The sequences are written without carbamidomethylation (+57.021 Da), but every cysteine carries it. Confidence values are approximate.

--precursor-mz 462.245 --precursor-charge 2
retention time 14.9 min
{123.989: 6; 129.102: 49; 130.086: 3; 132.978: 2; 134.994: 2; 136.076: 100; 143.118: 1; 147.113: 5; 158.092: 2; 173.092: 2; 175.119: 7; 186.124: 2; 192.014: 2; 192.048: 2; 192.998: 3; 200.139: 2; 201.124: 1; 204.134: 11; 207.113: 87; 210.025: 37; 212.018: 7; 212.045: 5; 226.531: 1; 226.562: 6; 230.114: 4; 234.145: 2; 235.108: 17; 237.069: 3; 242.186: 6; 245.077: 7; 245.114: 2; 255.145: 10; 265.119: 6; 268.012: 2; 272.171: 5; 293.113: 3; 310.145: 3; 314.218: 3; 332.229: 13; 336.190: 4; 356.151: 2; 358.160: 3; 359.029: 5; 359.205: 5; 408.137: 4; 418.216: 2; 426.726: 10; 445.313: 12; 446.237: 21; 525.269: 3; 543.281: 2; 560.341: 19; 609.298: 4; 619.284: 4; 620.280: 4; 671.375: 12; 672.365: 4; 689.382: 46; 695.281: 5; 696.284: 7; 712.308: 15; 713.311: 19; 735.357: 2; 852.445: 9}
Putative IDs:
#1 AYEDLKGK (99%)
Modifications: none | Bond coverage: 7 of 7 | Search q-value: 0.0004 | Precursor neutral mass: 922.475 Da
What each peak is:
- Imm-Y, 136.08
- a2, 207.11
- y1-H2O, 129.10
- y6, 689.38
- y5, 560.34
- b2, 235.11
- y3, 332.23
- y6-H2O, 671.38
- y4, 445.31
- y2, 204.13
- y7(2+), 426.73
- y7, 852.45
- internal ED, 245.08
- internal YE-CO, 265.12
- internal LK, 242.19
- y1, 147.11
- internal YED, 408.14
- y6-H2O(2+), 336.19
- internal YE, 293.11
- internal EDL, 358.16
- y1-NH3, 130.09
- y3-H2O, 314.22
- y2-H2O, 186.12
- y7-NH3(2+), 418.22

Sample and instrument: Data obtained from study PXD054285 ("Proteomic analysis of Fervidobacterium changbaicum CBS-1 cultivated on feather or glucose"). The analysed material came from Fervidobacterium changbaicum. Sample conditions: strain: CBS-1; genome: CP026721. Enzymatic digestion was performed using trypsin. The spectra were recorded on Orbitrap Exploris 480.